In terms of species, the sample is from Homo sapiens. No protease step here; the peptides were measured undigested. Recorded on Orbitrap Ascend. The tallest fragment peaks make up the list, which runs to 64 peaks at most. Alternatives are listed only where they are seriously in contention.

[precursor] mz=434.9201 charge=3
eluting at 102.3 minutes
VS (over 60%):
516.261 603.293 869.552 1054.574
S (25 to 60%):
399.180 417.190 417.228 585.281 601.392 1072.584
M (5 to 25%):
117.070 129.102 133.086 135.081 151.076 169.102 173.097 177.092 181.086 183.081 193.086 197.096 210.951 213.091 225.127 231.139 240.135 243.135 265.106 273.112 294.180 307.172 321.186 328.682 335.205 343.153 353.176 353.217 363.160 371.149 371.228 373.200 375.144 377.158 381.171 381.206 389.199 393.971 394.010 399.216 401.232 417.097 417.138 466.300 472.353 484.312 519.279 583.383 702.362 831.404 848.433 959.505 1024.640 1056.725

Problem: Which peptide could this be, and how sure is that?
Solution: RMLDSVEKLLV
Reliability: confident

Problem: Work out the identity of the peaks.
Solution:
516.261 b4
603.293 b5
1054.574 b9-H2O
1072.584 b9
601.392 y5
585.281 b5-H2O
831.404 b7
371.228 EKL internal
353.217 EKL-H2O internal
401.232 b3
702.362 b6
484.312 EKLL internal
959.505 b8
583.383 y5-H2O
472.353 y4

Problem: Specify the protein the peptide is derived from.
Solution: Nck-associated protein 1-like (NCKAP1L, P55160), residues 523 to 533.

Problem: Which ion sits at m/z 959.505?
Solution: For m/z 959.505, the assignment is b8: the first 8 residues (RMLDSVEK), charge 1+.

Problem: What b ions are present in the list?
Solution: b3, b4, b5, b6, b7, b8 and b9.